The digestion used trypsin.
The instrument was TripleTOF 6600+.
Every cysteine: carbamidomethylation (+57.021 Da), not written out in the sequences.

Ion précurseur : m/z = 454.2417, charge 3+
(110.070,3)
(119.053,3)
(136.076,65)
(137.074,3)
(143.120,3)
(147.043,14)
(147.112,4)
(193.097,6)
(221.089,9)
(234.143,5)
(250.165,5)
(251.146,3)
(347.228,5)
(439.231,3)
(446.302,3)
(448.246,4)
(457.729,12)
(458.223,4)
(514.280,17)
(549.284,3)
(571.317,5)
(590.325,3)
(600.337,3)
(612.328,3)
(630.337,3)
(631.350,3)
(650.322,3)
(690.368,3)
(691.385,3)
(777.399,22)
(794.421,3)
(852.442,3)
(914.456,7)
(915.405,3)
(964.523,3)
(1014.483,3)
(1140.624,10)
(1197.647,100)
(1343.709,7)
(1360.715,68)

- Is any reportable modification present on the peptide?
  No, there is none to report.

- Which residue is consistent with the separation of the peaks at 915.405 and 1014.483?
  Observed difference: 99.078. Matching residue: valine (V). Residue mass: 99.068.

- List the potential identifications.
  YGILHSDEVISK
Confidence: 99%

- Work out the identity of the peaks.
  y1 +K 147.112
y2 +S 234.143
y3 +I 347.228
y4 +V 446.302
y6 +DE 690.368
y7 +S 777.399
y8 +H 914.456
y8^2+ 457.729
y9^2+ +L 514.280
y10 +I 1140.624
y11 +G 1197.647
b2 +YG 221.089
b8 915.405
b8^2+ 458.223
b9 +V 1014.483
y11-H2O^2+ 590.325
a2 193.097
p-H2O^3+ 448.246
p 1360.715
imm. H 110.070
imm. Y 136.076